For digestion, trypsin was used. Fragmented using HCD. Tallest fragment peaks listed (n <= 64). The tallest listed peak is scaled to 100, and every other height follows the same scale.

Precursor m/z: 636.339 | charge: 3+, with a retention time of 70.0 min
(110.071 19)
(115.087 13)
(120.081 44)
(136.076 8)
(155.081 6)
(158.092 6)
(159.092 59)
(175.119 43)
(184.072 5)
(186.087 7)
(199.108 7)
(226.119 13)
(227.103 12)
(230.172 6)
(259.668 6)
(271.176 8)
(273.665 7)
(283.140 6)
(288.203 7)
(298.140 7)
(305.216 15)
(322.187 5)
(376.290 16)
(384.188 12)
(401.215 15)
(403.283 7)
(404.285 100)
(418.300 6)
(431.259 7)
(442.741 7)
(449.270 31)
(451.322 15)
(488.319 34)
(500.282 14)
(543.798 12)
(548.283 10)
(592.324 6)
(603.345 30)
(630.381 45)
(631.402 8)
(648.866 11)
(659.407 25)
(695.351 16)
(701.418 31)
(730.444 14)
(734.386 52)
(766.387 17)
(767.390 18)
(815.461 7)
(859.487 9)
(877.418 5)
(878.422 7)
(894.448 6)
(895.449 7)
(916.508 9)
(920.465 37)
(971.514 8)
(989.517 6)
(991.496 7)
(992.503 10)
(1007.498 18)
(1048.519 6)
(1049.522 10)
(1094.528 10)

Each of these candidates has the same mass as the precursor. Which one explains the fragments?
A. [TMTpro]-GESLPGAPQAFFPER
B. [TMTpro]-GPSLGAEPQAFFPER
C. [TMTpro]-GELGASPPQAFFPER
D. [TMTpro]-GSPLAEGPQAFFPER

It is D, [TMTpro]-GSPLAEGPQAFFPER. How many b and y ions does each candidate match? 8 for A, 9 for B, 8 for C and 13 for D.

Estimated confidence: high
Ions assigned:
mz,ion
175.119,y1
401.215,y3
548.283,y4
695.351,y5
766.387,y6
894.448,y7
991.496,y8
1048.519,y9
449.270,b2
659.407,b4
730.444,b5
859.487,b6
916.508,b7
158.092,y1-NH3
384.188,y3-NH3
877.418,y7-NH3
431.259,b2-H2O
283.140,int GPQ
120.081,immonium F
305.216,intact tag